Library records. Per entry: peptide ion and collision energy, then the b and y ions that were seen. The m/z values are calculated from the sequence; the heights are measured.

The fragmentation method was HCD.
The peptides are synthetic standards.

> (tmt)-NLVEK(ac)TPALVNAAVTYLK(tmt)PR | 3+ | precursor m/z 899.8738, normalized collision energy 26
272.172 / 23.00 = y_2+
457.297 / 18.99 = b_2+
478.784 / 22.00 = b_6++
556.366 / 27.00 = b_3+
562.829 / 37.99 = b_8++
619.371 / 34.01 = b_9++
629.430 / 15.00 = y_3+
668.906 / 37.01 = b_10++
742.514 / 16.00 = y_4+
761.446 / 100.00 = b_12++
796.964 / 25.00 = b_13++
855.514 / 36.01 = b_5+
871.530 / 49.00 = y_14++
905.577 / 18.99 = y_5+
922.054 / 37.01 = y_15++
956.561 / 60.99 = b_6+
1006.625 / 36.01 = y_6+
1071.628 / 28.00 = y_17++
1121.162 / 15.00 = y_18++
1176.730 / 22.00 = y_8+
1213.725 / 23.00 = b_18++
1361.810 / 20.00 = y_10+

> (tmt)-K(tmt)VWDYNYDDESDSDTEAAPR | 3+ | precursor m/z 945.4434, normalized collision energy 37
175.119 / 6.00 = y_1+
272.172 / 13.00 = y_2+
294.218 / 7.00 = b_1++
343.209 / 6.00 = y_3+
343.752 / 11.00 = b_2++
414.246 / 18.01 = y_4+
436.792 / 8.00 = b_3++
494.305 / 100.00 = b_4++
543.289 / 4.00 = y_5+
575.837 / 14.00 = b_5++
587.428 / 10.00 = b_1+
632.858 / 37.01 = b_6++
644.336 / 32.01 = y_6+
686.497 / 6.00 = b_2+
714.390 / 7.00 = b_7++
759.363 / 2.00 = y_7+
771.903 / 16.00 = b_8++
829.417 / 18.99 = b_9++
846.395 / 23.00 = y_8+
872.576 / 2.00 = b_3+
893.938 / 6.00 = b_10++
937.454 / 2.00 = b_11++
961.422 / 6.00 = y_9+
987.603 / 10.00 = b_4+
994.968 / 5.00 = b_12++
1048.454 / 11.00 = y_10+
1095.997 / 2.00 = b_14++
1150.666 / 2.00 = b_5+
1177.497 / 10.00 = y_11+
1264.709 / 3.00 = b_6+
1292.524 / 7.00 = y_12+
1407.551 / 5.00 = y_13+
1570.614 / 2.00 = y_14+

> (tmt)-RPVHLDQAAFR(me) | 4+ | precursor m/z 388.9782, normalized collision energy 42
189.135 / 85.01 = y_1+
193.639 / 6.00 = b_1++
240.489 / 4.00 = b_4+++
291.700 / 13.00 = b_3++
316.526 / 7.00 = b_6+++
336.203 / 37.99 = y_2+
360.229 / 100.00 = b_4++
386.271 / 12.00 = b_1+
407.240 / 50.98 = y_3+
416.771 / 11.00 = b_5++
474.285 / 60.99 = b_6++
478.277 / 22.00 = y_4+
538.314 / 4.00 = b_7++
582.393 / 18.99 = b_3+
606.336 / 4.00 = y_5+
719.451 / 7.00 = b_4+

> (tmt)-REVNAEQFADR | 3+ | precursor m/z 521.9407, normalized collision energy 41
175.119 / 100.00 = y_1+
193.639 / 9.00 = b_1++
254.629 / 1.00 = y_4++
258.161 / 12.00 = b_2++
290.146 / 9.00 = y_2+
307.695 / 3.00 = b_3++
361.183 / 21.00 = y_3+
364.716 / 24.00 = b_4++
400.235 / 29.00 = b_5++
464.756 / 39.99 = b_6++
508.251 / 31.01 = y_4+
528.785 / 50.98 = b_7++
602.320 / 10.00 = b_8++
614.382 / 2.00 = b_3+
636.310 / 22.00 = y_5+
637.838 / 4.00 = b_9++
695.352 / 14.00 = b_10++
728.425 / 6.00 = b_4+
765.353 / 11.00 = y_6+
799.462 / 2.00 = b_5+
836.390 / 7.00 = y_7+
928.505 / 9.00 = b_6+
950.433 / 4.00 = y_8+
1049.501 / 3.00 = y_9+
1056.564 / 4.00 = b_7+
1178.544 / 1.00 = y_10+

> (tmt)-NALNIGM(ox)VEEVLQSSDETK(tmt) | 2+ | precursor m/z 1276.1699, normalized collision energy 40
344.213 / 49.00 = b_1+
376.276 / 37.99 = y_1+
415.250 / 70.02 = b_2+
477.323 / 29.00 = y_2+
528.334 / 52.00 = b_3+
606.366 / 39.99 = y_3+
642.377 / 100.00 = b_4+
721.393 / 11.00 = y_4+
755.461 / 32.01 = b_5+
808.425 / 18.01 = y_5+
812.483 / 28.00 = b_6+
895.457 / 34.01 = y_6+
959.518 / 5.00 = b_7+
1023.516 / 15.00 = y_7+
1058.587 / 2.00 = b_8+
1136.600 / 20.00 = y_8+
1187.629 / 2.00 = b_9+
1235.668 / 15.00 = y_9+
1316.672 / 2.00 = b_10+
1364.711 / 7.00 = y_10+
1415.740 / 2.00 = b_11+
1493.753 / 8.00 = y_11+
1592.822 / 5.00 = y_12+

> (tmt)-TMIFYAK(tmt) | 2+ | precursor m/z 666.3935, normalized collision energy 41
331.218 / 79.98 = b_1+
376.276 / 45.00 = y_1+
447.313 / 46.00 = y_2+
462.258 / 100.00 = b_2+
575.342 / 60.99 = b_3+
610.376 / 31.01 = y_3+
722.411 / 35.01 = b_4+
757.445 / 28.00 = y_4+
870.529 / 7.00 = y_5+
885.474 / 10.00 = b_5+
956.511 / 3.00 = b_6+
1001.569 / 4.00 = y_6+